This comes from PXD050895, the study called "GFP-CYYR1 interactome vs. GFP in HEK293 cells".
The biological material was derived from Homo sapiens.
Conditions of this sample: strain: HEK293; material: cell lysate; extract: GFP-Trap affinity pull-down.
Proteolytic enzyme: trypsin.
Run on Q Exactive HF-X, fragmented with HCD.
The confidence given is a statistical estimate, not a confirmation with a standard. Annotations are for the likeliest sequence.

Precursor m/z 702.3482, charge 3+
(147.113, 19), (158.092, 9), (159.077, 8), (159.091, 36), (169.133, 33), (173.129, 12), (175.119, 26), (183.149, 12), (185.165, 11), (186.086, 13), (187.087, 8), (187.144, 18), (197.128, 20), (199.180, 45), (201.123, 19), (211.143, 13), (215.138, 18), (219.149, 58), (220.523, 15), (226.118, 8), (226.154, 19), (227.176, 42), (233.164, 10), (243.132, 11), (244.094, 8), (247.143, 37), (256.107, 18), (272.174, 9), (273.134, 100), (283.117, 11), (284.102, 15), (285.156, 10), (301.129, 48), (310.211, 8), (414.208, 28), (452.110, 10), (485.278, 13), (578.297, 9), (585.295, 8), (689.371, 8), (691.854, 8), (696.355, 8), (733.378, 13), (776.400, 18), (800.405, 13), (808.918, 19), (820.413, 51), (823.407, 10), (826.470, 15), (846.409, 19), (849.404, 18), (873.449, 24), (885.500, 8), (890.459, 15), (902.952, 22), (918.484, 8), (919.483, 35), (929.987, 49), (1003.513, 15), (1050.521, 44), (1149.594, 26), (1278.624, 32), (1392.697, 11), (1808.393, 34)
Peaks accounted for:
- a(2), 273.13
- y(7), 820.41
- b(2), 301.13
- y(9), 1050.52
- immonium W, 159.09
- y(8), 919.48
- y(11), 1278.62
- b(3), 414.21
- y(1), 175.12
- y(10), 1149.59
- y(16)^2+, 902.95
- y(15)^2+, 846.41
- int EI-CO, 215.14
- b(2)-NH3, 284.10
- y(6), 733.38
- y(4)-H2O, 485.28
- int EI, 243.13
- b(2)-H2O, 283.12
- int LGN, 285.16
- y(1)-NH3, 158.09
- y(12)^2+, 696.36
Top hit: NWLGNEIEVMVSTEEAKR (prob. 99%)
Mods: none
Chemical formula: C90H145N25O31S
Theoretical neutral mass: 2104.0259 Da
Precursor mass error: -1.5 ppm
Share of listed intensity explained: 43%
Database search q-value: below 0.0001
Stretches of unproven order: N1-W2, G4-E6, T13-K17